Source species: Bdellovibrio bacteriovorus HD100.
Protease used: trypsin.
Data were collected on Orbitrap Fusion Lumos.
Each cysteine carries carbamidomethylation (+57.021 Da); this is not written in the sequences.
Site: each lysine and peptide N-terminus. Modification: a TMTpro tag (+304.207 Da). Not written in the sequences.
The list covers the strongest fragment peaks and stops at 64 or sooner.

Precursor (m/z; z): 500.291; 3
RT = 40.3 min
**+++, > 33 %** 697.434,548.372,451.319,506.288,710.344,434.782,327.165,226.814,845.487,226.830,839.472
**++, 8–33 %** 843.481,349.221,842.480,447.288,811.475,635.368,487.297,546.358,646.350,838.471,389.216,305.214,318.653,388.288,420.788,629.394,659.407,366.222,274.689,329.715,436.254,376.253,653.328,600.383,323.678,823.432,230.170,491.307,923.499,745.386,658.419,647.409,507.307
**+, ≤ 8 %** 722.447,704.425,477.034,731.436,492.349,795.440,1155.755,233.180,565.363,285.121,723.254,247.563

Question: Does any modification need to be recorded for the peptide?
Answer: Yes, modified as follows: oxidation on M3.

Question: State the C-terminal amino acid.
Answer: It is lysine (K).

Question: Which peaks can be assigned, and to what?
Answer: 451.319: y_1 | 548.372: y_2 | 274.689: y_2^2+ | 506.288: b_2 | 653.328: b_3 | 710.344: b_4 | 823.432: b_5 | 658.419: y_3-H2O | 659.407: y_3-NH3 | 646.350: b_4-CH4SO | 305.214: tag ion

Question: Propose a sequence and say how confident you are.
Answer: {"SNM[Oxidation]GIQPK": "99%"}

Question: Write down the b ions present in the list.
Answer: b2, b3, b4 and b5.

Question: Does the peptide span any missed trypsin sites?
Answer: No.